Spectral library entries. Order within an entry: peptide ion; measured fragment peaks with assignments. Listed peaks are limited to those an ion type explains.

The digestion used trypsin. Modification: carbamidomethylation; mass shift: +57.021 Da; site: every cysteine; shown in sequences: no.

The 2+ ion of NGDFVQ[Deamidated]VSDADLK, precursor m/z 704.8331
120.081 33 F immonium
129.103 28 y1-H2O
147.113 19 y1
260.197 37 y2
287.098 77 b3
375.218 18 y3
434.163 22 b4
446.260 20 y4
876.425 100 y8
975.497 58 y9
1122.563 24 y10
Chance of being right: 0.95